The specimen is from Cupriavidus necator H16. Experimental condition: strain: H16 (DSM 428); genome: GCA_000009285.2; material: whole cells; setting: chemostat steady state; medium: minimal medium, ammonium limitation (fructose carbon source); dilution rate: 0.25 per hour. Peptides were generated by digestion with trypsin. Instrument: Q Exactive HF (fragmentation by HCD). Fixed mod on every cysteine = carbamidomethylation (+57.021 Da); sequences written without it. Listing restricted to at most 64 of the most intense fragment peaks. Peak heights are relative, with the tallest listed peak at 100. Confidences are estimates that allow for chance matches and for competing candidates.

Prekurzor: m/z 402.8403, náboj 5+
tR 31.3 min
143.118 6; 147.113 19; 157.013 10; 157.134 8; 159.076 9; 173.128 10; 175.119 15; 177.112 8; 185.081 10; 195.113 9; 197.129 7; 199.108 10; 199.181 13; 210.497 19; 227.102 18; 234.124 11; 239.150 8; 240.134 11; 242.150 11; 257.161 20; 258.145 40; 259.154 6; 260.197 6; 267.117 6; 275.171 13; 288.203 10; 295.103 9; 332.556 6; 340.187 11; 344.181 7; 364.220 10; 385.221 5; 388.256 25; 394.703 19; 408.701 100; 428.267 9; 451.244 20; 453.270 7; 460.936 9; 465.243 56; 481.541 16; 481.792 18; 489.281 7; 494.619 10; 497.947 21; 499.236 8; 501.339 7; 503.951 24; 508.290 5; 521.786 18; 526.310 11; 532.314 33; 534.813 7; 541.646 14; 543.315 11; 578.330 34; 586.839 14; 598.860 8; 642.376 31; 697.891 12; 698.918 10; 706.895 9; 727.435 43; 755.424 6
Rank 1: SGTRREELLIKPEILQK
Confidence in the match: 99%
Runners-up: none
Modified residues: none; Formula: C88H156N26O27; Calculated monoisotopic mass: 2009.1633 Da; Explained intensity: 56%; Backbone bonds with an ion: 11 of 16; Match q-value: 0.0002; Organism: Cupriavidus necator
Peak identities:
147.113 y(1)
275.171 y(2)
388.256 y(3)
501.339 y(4)
727.435 y(6)
364.220 y(6)^2
428.267 y(7)^2
344.181 b(6)^2
408.701 b(7)^2
465.243 b(8)^2
521.786 b(9)^2
578.330 b(10)^2
642.376 b(11)^2
460.936 b(12)^3
755.424 b(13)^2
503.951 b(13)^3
541.646 b(14)^3
257.161 y(2)-H2O
258.145 y(2)-NH3
159.076 int. GT
199.108 int. PE-CO
227.102 int. PE
242.150 int. LQ
340.187 int. PEI
453.270 int. PEIL